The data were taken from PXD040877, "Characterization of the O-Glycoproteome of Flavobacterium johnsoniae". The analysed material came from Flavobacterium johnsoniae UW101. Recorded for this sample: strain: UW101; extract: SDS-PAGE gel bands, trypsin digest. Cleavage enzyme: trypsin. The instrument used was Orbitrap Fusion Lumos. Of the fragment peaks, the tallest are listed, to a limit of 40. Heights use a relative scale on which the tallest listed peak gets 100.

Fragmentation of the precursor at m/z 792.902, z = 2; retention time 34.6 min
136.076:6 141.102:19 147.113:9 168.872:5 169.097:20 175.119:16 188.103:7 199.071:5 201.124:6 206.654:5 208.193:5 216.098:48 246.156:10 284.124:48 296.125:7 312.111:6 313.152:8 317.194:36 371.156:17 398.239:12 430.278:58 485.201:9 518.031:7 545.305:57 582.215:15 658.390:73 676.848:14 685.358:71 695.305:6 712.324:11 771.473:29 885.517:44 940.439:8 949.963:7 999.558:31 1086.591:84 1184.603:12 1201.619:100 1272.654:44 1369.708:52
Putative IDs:
  TNPADSNNLIDIAAR: 0.99
Molecular formula: C65H109N21O25; Theoretical neutral mass: 1583.7903 Da; Share of listed intensity explained: 88%; Bond coverage: 13 of 14; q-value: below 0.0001; Protein match: Beta-lactamase domain protein (Fjoh_1187, A5FKP4); Protein positions: 30-44; Species: Flavobacterium johnsoniae
Fragment ions: 175.12 y1, 246.16 y2, 317.19 y3, 430.28 y4, 545.31 y5, 658.39 y6, 771.47 y7, 885.52 y8, 999.56 y9, 1086.59 y10, 1201.62 y11, 1272.65 y12, 1369.71 y13, 685.36 y13++, 216.10 b2, 313.15 b3, 676.85 y13-NH3++, 199.07 b2-NH3, 296.13 b3-NH3, 188.10 a2, 141.10 internal PA-CO, 169.10 internal PA, 284.12 internal PAD, 371.16 internal PADS, 485.20 internal PADSN